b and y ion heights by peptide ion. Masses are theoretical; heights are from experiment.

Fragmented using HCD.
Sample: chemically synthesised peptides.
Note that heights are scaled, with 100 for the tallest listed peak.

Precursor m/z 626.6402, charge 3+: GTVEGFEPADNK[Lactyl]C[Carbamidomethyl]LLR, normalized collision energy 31
[159.076,47%] b2
[175.119,100%] y1
[258.145,30%] b3
[288.203,61%] y2
[387.187,17%] b4
[401.287,45%] y3
[444.209,8%] b5
[591.277,1%] b6
[644.322,4%] y10++
[720.320,11%] b7
[761.434,4%] y5
[795.859,5%] b14++
[810.888,3%] y13++
[875.477,1%] y6
[888.410,6%] b9
[910.946,1%] y15++
[990.504,1%] y7
[1003.437,1%] b10
[1317.596,2%] b12

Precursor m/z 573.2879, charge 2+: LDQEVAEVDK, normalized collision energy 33
[147.113,22%] y1
[229.118,100%] b2
[262.140,41%] y2
[330.682,3%] y6++
[357.177,23%] b3
[361.208,37%] y3
[459.232,3%] y8++
[486.219,10%] b4
[490.251,31%] y4
[561.288,86%] y5
[585.288,2%] b5
[656.325,3%] b6
[660.356,68%] y6
[789.399,55%] y7
[917.457,84%] y8
[1032.484,56%] y9

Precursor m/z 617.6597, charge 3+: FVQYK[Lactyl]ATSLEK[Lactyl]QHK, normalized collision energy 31
[147.113,32%] y1
[247.144,53%] b2
[284.172,28%] y2
[306.677,1%] y4++
[369.695,3%] b5++
[375.203,27%] b3
[405.213,5%] b6++
[412.230,18%] y3
[427.740,13%] y6++
[471.256,26%] y7++
[521.780,17%] y8++
[538.266,2%] b4
[557.299,100%] y9++
[612.346,45%] y4
[620.316,3%] b10++
[657.357,40%] y10++
[720.374,84%] b11++
[738.382,1%] b5
[738.888,26%] y11++
[741.389,38%] y5
[802.918,5%] y12++
[809.419,1%] b6
[854.473,17%] y6
[941.505,39%] y7
[1042.553,36%] y8
[1113.590,47%] y9
[1313.706,17%] y10
[1476.769,3%] y11

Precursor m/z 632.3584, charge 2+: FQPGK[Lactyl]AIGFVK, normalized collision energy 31
[147.113,26%] y1
[246.181,14%] y2
[276.134,48%] b2
[282.181,1%] y5++
[393.250,5%] y3
[417.758,3%] y7++
[430.208,2%] b4
[450.271,17%] y4
[494.795,83%] y9++
[563.355,9%] y5
[630.325,5%] b5
[634.392,11%] y6
[701.362,2%] b6
[834.508,4%] y7
[891.530,13%] y8
[988.583,100%] y9
[1018.536,1%] b9
[1116.641,1%] y10
[1117.604,1%] b10

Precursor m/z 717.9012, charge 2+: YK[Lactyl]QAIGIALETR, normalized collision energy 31
[175.119,12%] y1
[276.167,24%] y2
[364.187,72%] b2
[405.209,10%] y3
[472.282,1%] y9++
[492.245,34%] b3
[518.293,9%] y4
[563.282,22%] b4
[589.330,23%] y5
[636.370,3%] y11++
[676.366,5%] b5
[702.414,10%] y6
[733.388,1%] b6
[759.436,100%] y7
[846.472,2%] b7
[872.520,45%] y8
[943.557,65%] y9
[1030.593,1%] b9
[1071.616,90%] y10
[1271.732,1%] y11

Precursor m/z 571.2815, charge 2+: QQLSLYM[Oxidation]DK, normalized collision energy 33
[147.113,18%] y1
[257.124,87%] b2
[262.140,34%] y2
[370.208,15%] b3
[772.355,100%] y6
[885.439,40%] y7

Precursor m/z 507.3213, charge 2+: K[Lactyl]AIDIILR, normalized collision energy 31
[175.119,20%] y1
[257.689,1%] y4++
[272.160,52%] b2
[288.203,11%] y2
[307.181,1%] b5++
[371.745,1%] y6++
[385.245,23%] b3
[401.287,15%] y3
[500.271,9%] b4
[514.371,33%] y4
[613.356,4%] b5
[629.398,57%] y5
[726.440,1%] b6
[742.482,100%] y6
[813.519,54%] y7
[839.524,1%] b7

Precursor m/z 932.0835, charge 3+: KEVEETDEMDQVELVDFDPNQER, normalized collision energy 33
[175.119,48%] y1
[258.145,15%] b2
[357.213,11%] b3
[416.190,8%] b7++
[486.256,8%] b4
[603.745,9%] b10++
[615.298,13%] b5
[643.316,100%] y5
[667.774,9%] b11++
[758.343,20%] y6
[831.373,10%] b7
[905.411,29%] y7
[960.416,22%] b8
[1020.438,42%] y8
[1091.456,21%] b9
[1119.506,32%] y9
[1206.483,17%] b10
[1232.591,20%] y10
[1334.542,27%] b11
[1361.633,20%] y11
[1562.653,9%] b13

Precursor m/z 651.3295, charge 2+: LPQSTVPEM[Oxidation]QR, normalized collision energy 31
[175.119,23%] y1
[211.144,15%] b2
[303.178,1%] y2
[338.658,5%] y5++
[339.203,24%] b3
[426.235,5%] b4
[450.213,5%] y3
[527.282,4%] b5
[594.788,67%] y10++
[626.351,5%] b6
[676.308,100%] y5
[775.377,19%] y6
[852.446,3%] b8
[876.424,28%] y7
[963.456,44%] y8
[1091.515,18%] y9

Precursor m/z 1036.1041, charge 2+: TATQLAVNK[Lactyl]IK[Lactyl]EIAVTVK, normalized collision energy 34
[147.113,52%] y1
[173.092,51%] b2
[246.181,28%] y2
[274.140,27%] b3
[347.229,92%] y3
[402.198,36%] b4
[446.297,33%] y4
[515.282,31%] b5
[517.334,66%] y5
[586.320,24%] b6
[630.419,33%] y6
[759.461,31%] y7
[959.577,73%] y8
[999.547,17%] b9
[1072.661,49%] y9
[1112.631,10%] b10
[1272.777,39%] y10
[1386.820,100%] y11
[1485.889,47%] y12
[1556.926,48%] y13
[1670.010,17%] y14

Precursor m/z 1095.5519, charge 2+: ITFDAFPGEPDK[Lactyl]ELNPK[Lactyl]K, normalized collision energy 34
[147.113,3%] y1
[215.139,16%] b2
[347.229,8%] y2
[362.207,3%] b3
[444.282,52%] y3
[477.234,8%] b4
[548.271,11%] b5
[558.325,15%] y4
[606.827,4%] y9++
[671.409,11%] y5
[695.340,4%] b6
[748.386,15%] y12++
[800.451,7%] y6
[1000.567,15%] y7
[1212.647,49%] y9
[1341.690,2%] y10
[1398.711,11%] y11
[1495.764,100%] y12
[1642.832,11%] y13

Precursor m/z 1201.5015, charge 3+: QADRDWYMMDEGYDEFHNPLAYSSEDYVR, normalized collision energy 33
[175.119,22%] y1
[437.251,24%] y3
[552.278,6%] y4
[855.384,22%] y7
[1018.448,24%] y8
[1089.485,28%] y9
[1152.442,19%] b18++
[1202.569,21%] y10
[1299.622,100%] y11
[1413.664,22%] y12

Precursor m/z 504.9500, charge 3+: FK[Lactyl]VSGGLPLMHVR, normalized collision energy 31
[175.119,96%] y1
[206.127,5%] y3++
[271.647,3%] y4++
[274.187,6%] y2
[296.160,1%] b5++
[324.671,2%] b6++
[328.189,8%] y5++
[348.192,57%] b2
[376.715,100%] y6++
[411.246,20%] y3
[433.257,7%] y7++
[447.260,18%] b3
[461.768,6%] y8++
[490.279,3%] y9++
[533.795,10%] y10++
[534.292,8%] b4
[542.287,60%] y4
[583.329,3%] y11++
[648.335,17%] b6
[655.371,17%] y5
[683.387,2%] y12++
[752.424,85%] y6
[761.419,17%] b7
[971.556,1%] b9
[979.551,5%] y9
[1066.583,13%] y10
[1102.597,2%] b10